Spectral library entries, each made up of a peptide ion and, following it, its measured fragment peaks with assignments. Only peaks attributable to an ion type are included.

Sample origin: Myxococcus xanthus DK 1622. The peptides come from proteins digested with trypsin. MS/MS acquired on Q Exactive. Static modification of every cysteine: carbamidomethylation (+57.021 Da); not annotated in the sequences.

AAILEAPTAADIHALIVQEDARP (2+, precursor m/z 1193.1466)
1816.963, 1000 [y17]
256.166, 493 [b3]
343.209, 434 [y3]
908.983, 360 [y17++]
1248.665, 313 [y11]
814.407, 270 [y7]
1111.607, 243 [y10]
1887.993, 236 [y18]
1547.827, 221 [y14]
498.292, 197 [b5]
369.250, 193 [b4]
1361.745, 189 [y12]
569.329, 183 [b6]
927.491, 178 [y8]
945.000, 172 [y18++ 13C]
715.337, 171 [y6]
1040.580, 143 [y9]
243.134, 139 [int LE]
314.171, 139 [int LEA]
1476.770, 129 [y13]
944.498, 123 [y18++]
1345.718, 103 [b14]
2017.043, 99 [y19]
458.234, 99 [y4]
1571.877, 99 [b16]
1274.673, 96 [b13]
1618.864, 90 [y15]
1458.778, 87 [b15]
1670.954, 78 [b17]
541.334, 48 [a6]
1719.896, 48 [y16]
587.274, 47 [y5]
2043.082, 43 [b20]
1009.008, 43 [y19++]
411.224, 42 [int LEAP]
1184.644, 39 [p-NH3++]
356.218, 38 [int ILE]
1024.541, 36 [b11]
341.256, 33 [a4]
427.256, 33 [int AILE]
1065.573, 32 [y20++]
227.177, 32 [int IL]
470.297, 32 [a5]
341.184, 26 [int APTA]
Probability correct: 99%

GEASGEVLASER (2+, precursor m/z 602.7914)
187.071, 1000 [b2]
159.077, 678 [a2]
175.119, 569 [y1]
575.316, 497 [y5]
947.479, 497 [y9]
860.449, 428 [y8]
674.383, 358 [y6]
462.231, 314 [y4]
1018.523, 265 [y10]
258.109, 227 [b3]
391.192, 185 [y3]
84.045, 155 [imm(E-H2O)]
230.113, 149 [a3]
86.097, 143 [imm(L/I)]
803.424, 119 [y7]
102.056, 116 [imm(E)]
593.792, 103 [p-H2O++]
345.142, 101 [b4]
274.104, 99 [int SGE]
158.093, 93 [y1-NH3]
329.183, 74 [y6-NH3++]
327.131, 70 [b4-H2O]
513.190, 38 [b6-H2O]
374.168, 31 [y3-NH3]
286.142, 28 [int GEV]
112.087, 26 [imm(R-NH3)]
Probability correct: 99%

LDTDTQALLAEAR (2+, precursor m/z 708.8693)
743.442, 1000 [y7]
175.119, 624 [y1]
672.405, 560 [y6]
972.545, 552 [y9]
559.320, 516 [y5]
446.236, 494 [y4]
871.502, 486 [y8]
229.118, 476 [b2]
201.123, 451 [a2]
246.156, 441 [y2]
1087.582, 298 [y10]
1188.617, 281 [y11]
217.082, 279 [int DT]
101.071, 253 [imm(Q)]
375.200, 219 [y3]
230.115, 161 [int TQ]
185.128, 128 [int AL]
157.134, 125 [int AL-CO]
300.119, 108 [int TDT-H2O]
854.471, 108 [y8-NH3]
445.193, 100 [b4]
189.087, 68 [int DT-CO]
199.071, 63 [int DT-H2O]
546.240, 61 [b5]
330.166, 56 [b3]
313.188, 55 [int QAL]
427.183, 53 [b4-H2O]
840.410, 52 [b8-H2O]
727.328, 50 [b7-H2O]
318.129, 49 [int TDT]
102.056, 48 [imm(E)]
Probability correct: 99%

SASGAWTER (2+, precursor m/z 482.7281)
131.082, 1000 [a2]
159.076, 591 [b2]
806.378, 482 [y7]
591.288, 342 [y4]
719.348, 248 [y6]
405.209, 203 [y3]
175.119, 167 [y1]
145.061, 139 [int SG]
159.091, 125 [imm(W)]
662.323, 124 [y5]
198.087, 81 [int ASG-H2O]
216.098, 70 [int ASG]
285.119, 67 [b4-H2O]
246.108, 55 [b3]
101.071, 40 [int GA-CO]
388.184, 37 [y3-NH3]
394.687, 33 [y7-H2O++]
228.097, 31 [b3-H2O]
296.148, 30 [y4++]
430.207, 27 [y8-H2O++]
287.634, 27 [y4-NH3++]
287.136, 26 [y2-NH3]
356.157, 25 [b5-H2O]
112.087, 23 [imm(R-NH3)]
258.124, 21 [int AW]
304.162, 21 [y2]
877.414, 21 [y8]
117.066, 20 [int SG-CO]
573.277, 12 [y4-H2O]
158.092, 12 [y1-NH3]
129.066, 10 [int GA]
Probability correct: 99%

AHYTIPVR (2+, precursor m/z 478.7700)
209.103, 1000 [b2]
748.435, 653 [y6]
181.108, 306 [a2]
585.372, 305 [y5]
70.066, 264 [imm(P)]
110.072, 252 [imm(H)]
175.119, 224 [y1]
86.097, 222 [imm(L/I)]
354.214, 145 [y3-NH3]
443.251, 139 [y7++]
274.187, 129 [y2]
215.139, 118 [int TI]
372.166, 114 [b3]
371.240, 112 [y3]
197.129, 77 [int PV]
484.324, 60 [y4]
301.130, 59 [int HY]
273.135, 54 [int HY-CO]
169.133, 48 [int PV-CO]
434.245, 47 [y7-H2O++]
72.082, 41 [imm(V)]
730.425, 33 [y6-H2O]
136.076, 27 [imm(Y)]
158.093, 26 [y1-NH3]
74.061, 25 [imm(T)]
354.157, 22 [b3-H2O]
455.202, 22 [b4-H2O]
187.144, 18 [int TI-CO]
112.087, 17 [imm(R-NH3)]
473.214, 14 [b4]
567.363, 13 [y5-H2O]
568.288, 13 [b5-H2O]
469.762, 13 [p-H2O++]
467.296, 11 [y4-NH3]
Probability correct: 99%